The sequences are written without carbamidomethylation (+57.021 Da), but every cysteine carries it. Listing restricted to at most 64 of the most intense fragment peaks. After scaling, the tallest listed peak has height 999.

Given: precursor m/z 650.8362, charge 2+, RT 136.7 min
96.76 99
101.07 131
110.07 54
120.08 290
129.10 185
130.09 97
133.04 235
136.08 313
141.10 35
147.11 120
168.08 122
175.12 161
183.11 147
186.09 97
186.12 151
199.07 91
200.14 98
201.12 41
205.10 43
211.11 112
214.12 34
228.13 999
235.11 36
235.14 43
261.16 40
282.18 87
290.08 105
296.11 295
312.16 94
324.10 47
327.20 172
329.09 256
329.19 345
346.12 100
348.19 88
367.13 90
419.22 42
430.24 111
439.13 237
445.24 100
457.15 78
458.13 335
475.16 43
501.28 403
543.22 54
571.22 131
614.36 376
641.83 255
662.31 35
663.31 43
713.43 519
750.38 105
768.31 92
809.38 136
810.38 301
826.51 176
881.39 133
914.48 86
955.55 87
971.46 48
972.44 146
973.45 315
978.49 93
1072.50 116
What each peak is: 101.07 = a1 | 133.04 = Imm-C(cam) | 168.08 = b2-H2O | 175.12 = y1 | 186.09 = b2 | 312.16 = y3-NH3 | 329.09 = b3-NH3 | 329.19 = y3 | 346.12 = b3 | 430.24 = y4 | 457.15 = b4-H2O | 458.13 = b4-NH3 | 475.16 = b4 | 501.28 = y5 | 571.22 = b5-NH3 | 614.36 = y6 | 641.83 = precursor-H2O²⁺ | 713.43 = y7 | 826.51 = y8 | 955.55 = y9
Candidates:
* QGCEIVIATPGR (prob. 0.99)
Molecular formula: C54H93N17O18S
Calculated mass: 1299.6605 Da
Error: -2.1 ppm
Bonds covered: 9 of 11
Precursor neutral mass: 1299.658 Da
Likely co-fragmented peptide: INVYFNEASGGK [z=2] - 147.11 = y1 | 228.13 = b2 | 261.16 = y3 | 327.20 = b3 | 348.19 = y4 | 419.22 = y5 | 662.31 = y7 | 809.38 = y8 | 972.44 = y9

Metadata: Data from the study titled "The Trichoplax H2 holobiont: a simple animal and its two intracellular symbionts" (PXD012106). Sample: Trichoplax sp. H2. Metaproteomics of whole Trichoplax H2 animals hosting two intracellular bacterial symbionts. Pooled samples of 10 or 30 individuals were analysed to characterise symbiont physiology. No experimental contrast between conditions is designed. Protease for the digest: trypsin. Recorded with HCD fragmentation (instrument: Q Exactive).